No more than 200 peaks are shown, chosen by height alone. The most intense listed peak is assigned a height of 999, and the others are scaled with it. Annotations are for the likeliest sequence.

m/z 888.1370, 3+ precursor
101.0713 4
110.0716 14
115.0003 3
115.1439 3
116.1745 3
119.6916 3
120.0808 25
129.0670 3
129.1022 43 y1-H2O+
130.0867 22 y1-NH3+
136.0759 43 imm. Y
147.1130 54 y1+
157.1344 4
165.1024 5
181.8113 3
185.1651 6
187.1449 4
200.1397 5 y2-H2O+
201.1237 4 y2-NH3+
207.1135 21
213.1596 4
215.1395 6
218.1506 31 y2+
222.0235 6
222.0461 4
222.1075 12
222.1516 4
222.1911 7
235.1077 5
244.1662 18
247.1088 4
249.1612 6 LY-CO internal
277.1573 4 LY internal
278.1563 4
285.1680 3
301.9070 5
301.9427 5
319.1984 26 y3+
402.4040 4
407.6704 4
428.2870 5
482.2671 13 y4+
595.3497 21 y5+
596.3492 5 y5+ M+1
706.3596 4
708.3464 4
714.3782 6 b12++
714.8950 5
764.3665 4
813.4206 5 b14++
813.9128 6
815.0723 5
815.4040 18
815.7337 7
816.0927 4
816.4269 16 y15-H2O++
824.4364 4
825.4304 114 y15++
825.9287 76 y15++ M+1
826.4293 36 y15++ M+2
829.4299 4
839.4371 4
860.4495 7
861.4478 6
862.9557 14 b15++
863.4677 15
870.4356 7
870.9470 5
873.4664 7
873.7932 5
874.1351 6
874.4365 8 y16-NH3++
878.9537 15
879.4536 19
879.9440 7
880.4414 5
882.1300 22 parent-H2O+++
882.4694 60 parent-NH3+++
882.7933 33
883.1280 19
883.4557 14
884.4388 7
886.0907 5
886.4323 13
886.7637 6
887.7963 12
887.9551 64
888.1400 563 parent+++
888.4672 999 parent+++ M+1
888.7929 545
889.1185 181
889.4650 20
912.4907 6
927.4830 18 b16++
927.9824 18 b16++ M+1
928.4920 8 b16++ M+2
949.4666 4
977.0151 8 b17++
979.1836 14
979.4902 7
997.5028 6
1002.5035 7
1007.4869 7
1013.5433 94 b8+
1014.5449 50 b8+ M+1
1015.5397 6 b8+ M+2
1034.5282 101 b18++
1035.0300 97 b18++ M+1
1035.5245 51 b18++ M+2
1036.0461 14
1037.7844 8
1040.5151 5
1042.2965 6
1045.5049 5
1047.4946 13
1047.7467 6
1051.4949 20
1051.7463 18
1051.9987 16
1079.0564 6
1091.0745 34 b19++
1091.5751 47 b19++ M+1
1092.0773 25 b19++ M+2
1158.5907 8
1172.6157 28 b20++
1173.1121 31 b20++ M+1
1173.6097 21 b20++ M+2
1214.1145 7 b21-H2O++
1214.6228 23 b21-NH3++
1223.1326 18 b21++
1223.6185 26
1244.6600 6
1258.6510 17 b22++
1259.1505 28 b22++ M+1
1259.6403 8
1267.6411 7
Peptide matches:
1. IW[Oxidation]AREILDSRGNPTVEVDLYTAK, probability 0.70
Neutral mass: 2661.389 Da

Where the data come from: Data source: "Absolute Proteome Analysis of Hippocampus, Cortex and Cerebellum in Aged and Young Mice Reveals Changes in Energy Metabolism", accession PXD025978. The sample is from Mus musculus. Sample details: strain: C57BL/10J; extract: SDS lysate, MED FASP LysC and trypsin digest. Proteolysis was carried out with trypsin. Measured on Q Exactive HF (HCD).